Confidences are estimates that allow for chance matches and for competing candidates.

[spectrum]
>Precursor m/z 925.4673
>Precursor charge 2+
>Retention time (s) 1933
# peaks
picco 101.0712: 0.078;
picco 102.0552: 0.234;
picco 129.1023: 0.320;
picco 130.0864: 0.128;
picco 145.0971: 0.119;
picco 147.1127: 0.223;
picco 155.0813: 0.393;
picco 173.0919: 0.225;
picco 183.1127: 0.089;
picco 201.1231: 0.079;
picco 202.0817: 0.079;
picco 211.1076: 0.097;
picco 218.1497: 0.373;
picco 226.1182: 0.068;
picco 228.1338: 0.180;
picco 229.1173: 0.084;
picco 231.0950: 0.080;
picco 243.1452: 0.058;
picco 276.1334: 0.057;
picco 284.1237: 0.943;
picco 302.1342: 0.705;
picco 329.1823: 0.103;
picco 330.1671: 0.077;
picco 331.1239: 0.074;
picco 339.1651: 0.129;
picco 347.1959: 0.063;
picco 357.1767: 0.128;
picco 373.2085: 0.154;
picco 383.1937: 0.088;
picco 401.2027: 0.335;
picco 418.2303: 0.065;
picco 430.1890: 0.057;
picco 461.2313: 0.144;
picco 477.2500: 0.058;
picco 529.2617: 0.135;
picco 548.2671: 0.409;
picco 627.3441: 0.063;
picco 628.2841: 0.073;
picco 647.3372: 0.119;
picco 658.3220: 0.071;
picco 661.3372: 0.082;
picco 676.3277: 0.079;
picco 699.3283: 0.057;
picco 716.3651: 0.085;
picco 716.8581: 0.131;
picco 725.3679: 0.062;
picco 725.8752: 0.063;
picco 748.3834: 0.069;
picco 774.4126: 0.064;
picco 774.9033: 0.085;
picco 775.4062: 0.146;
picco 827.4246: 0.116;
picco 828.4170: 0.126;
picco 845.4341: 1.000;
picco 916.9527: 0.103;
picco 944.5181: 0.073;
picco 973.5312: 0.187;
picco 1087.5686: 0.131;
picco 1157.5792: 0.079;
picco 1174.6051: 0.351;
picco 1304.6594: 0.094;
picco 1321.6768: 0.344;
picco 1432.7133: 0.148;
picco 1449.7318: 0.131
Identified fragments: Q immonium at 101.0712, E immonium at 102.0552, y1-H2O at 129.1023, y1-NH3 at 130.0864, a2 at 145.0971, y1 at 147.1127, b2-H2O at 155.0813, b2 at 173.0919, y2-NH3 at 201.1231, int(SN) at 202.0817, int(EV-H2O) at 211.1076, y2 at 218.1497, int(VQ) at 228.1338, int(EV) at 229.1173, int(TE) at 231.0950, int(NK) at 243.1452, int(QF) at 276.1334, b3-H2O at 284.1237, b3 at 302.1342, y3-H2O at 329.1823, y3-NH3 at 330.1671, int(SNE) at 331.1239, int(EVQ-H2O) at 339.1651, y3 at 347.1959, int(EVQ) at 357.1767, a4 at 373.2085, b4-H2O at 383.1937, b4 at 401.2027, y4 at 461.2313, b5 at 529.2617, y5 at 548.2671, y6 at 647.3372, b6-H2O at 658.3220, y12(2+) at 661.3372, b6 at 676.3277, y13-H2O(2+) at 716.3651, y13-NH3(2+) at 716.8581, y13(2+) at 725.3679, y13(2+) 13C at 725.8752, y7 at 748.3834, y14(2+) at 774.9033, y14(2+) 13C at 775.4062, y8-H2O at 827.4246, y8-NH3 at 828.4170, y8 at 845.4341, precursor-NH3(2+) at 916.9527, y9 at 973.5312, y10 at 1087.5686, y11-NH3 at 1157.5792, y11 at 1174.6051, y12 at 1321.6768, y13-NH3 at 1432.7133, y13 at 1449.7318
Matches:
1. ATEVQFSNKPTVSNEAK: very strong
Modifications: none | Elemental formula: C79H128N22O29 | Matched intensity: 93% | Bond coverage: 15 of 16 | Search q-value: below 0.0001 | Order taken from the database: A1-T2

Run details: Derived from Drosophila melanogaster. Enzymatic digestion was performed using trypsin. Instrument and fragmentation method: Q Exactive, HCD.